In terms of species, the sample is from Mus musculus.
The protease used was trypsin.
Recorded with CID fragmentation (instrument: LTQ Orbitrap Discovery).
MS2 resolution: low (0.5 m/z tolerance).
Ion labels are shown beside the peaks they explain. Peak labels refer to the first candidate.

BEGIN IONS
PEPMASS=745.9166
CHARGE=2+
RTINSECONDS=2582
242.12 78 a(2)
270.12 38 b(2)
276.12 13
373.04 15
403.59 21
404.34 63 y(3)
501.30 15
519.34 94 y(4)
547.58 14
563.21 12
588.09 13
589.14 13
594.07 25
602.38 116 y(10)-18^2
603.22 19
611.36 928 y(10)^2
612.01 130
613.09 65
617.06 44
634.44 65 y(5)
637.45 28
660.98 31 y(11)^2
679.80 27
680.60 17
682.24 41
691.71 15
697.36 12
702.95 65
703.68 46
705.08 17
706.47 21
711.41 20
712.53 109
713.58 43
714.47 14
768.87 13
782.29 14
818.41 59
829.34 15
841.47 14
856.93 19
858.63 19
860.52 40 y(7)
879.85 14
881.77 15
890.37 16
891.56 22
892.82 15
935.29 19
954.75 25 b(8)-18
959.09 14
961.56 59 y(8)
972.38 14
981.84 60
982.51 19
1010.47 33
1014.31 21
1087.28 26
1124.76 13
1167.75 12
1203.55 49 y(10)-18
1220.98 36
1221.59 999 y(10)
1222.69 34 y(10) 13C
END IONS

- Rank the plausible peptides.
  [Carbamidomethyl]-LVPYTLLDDRTK (fairly high, 85%); or anything else (very low, 15%)

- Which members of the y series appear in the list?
  y3, y4, y5, y7, y8, y10 and y11.